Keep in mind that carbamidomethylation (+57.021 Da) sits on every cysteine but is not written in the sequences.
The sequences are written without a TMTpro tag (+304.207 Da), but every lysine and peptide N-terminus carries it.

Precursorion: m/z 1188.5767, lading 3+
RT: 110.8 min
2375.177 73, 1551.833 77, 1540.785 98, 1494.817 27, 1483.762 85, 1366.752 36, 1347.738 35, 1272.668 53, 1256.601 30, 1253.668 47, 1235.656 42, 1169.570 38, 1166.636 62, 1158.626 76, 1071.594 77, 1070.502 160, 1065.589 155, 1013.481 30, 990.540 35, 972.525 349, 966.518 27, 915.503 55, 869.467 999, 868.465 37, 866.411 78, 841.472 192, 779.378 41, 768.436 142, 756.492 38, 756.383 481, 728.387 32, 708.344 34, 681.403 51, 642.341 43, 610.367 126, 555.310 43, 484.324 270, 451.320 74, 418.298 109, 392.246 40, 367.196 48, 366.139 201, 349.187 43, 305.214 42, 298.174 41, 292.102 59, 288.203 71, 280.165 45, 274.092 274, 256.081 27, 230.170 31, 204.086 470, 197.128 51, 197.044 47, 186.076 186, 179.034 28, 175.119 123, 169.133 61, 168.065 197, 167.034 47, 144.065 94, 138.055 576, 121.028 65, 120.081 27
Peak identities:
  175.119 y1 +R
  288.203 y2 +L
  484.324 y4 +PV
  708.344 y6 +GS[Phospho]
  779.378 y7 +A
  866.411 y8 +S
  1013.481 y9 +F
  1070.502 y10 +G
  1169.570 y11 +V
  1256.601 y12 +S
  392.246 b1 +S
  555.310 b2 +Y
  642.341 b3 +S
  756.383 b4 +N
  869.467 b5 +I
  966.518 b6 +P
  1065.589 b7 +V
  1166.636 b8 +T
  1253.668 b9 +S
  1366.752 b10 +L
  1494.817 b11 +Q
  1551.833 b12 +G
  610.367 y6-H3PO4
  681.403 y7-H3PO4
  768.436 y8-H3PO4
  915.503 y9-H3PO4
  972.525 y10-H3PO4
  1071.594 y11-H3PO4
  1158.626 y12-H3PO4
  1272.668 y13-H3PO4
  1483.762 y15-H3PO4
  1540.785 y16-H3PO4
  1235.656 b9-H2O
  728.387 a4
  841.472 a5
  169.133 int(PV-CO)
  197.128 int(PV)
  280.165 int(PVT-H2O)
  298.174 int(PVT)
  120.081 Imm-F
  305.214 intact tag
Suggested sequence: SYSNIPVTSLQGMNEGPNNSVGFSAGS[Phospho]PVLR
Probability correct: 0.99
Monoisotopic mass: 3562.7088 Da
Precursor mass error: -0.1 ppm
Bonds covered: 22 of 30
Measured neutral mass: 3562.708 Da

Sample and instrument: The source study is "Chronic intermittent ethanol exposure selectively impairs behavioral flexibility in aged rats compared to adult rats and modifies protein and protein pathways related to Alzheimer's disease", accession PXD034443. The sample under study is from Rattus norvegicus. Sample conditions: material: hippocampus; time: aged (70 weeks old at start); extract: phosphopeptide enrichment; tmt mix: ethanol gavage and water gavage rats; fraction: 5. Digest: trypsin. Acquired on Q Exactive HF.